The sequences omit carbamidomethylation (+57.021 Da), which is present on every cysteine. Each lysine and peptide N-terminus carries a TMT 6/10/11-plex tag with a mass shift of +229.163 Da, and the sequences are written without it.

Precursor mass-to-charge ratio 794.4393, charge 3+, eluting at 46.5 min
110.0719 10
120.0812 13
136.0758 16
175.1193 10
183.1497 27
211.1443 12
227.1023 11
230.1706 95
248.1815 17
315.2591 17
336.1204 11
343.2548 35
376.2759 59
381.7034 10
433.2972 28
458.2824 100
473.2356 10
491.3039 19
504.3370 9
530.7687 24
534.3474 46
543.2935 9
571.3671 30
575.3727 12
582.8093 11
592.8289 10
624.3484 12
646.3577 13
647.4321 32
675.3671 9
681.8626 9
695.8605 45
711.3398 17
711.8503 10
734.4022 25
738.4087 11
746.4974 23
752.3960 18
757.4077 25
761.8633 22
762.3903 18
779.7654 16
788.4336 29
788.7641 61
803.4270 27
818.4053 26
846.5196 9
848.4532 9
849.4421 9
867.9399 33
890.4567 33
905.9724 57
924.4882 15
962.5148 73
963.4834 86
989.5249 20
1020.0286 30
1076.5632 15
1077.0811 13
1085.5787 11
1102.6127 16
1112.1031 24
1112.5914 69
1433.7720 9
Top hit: IDLPAENSNSETIVITGK + a sodium ion in place of a proton (+21.982 Da) (site open) 90%
Organism: Rattus norvegicus; Observed mass: 2380.296 Da
Annotation: y1+ (376.2759), y2+ (433.2972), y3+ (534.3474), y4+ (647.4321), y5+ (746.4974), y12++ (757.4077), y15++ (905.9724), y16++ (962.5148), y17++ (1020.0286), b1+ (343.2548), b2+ (458.2824), b3+ (571.3671), a1+ (315.2591), p-H2O+++ (788.4336), p-NH3+++ (788.7641), internal LP-CO (183.1497), internal LP (211.1443), intact tag (230.1706)

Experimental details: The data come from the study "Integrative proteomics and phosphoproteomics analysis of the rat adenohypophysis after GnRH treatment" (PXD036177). Source organism: Rattus norvegicus. The sample: material: adenohypophysis; multiplexed conditions: negative control and GnRH (gonadorelin) treated. Protein cleavage by trypsin. Recorded with HCD fragmentation (instrument: Q Exactive HF).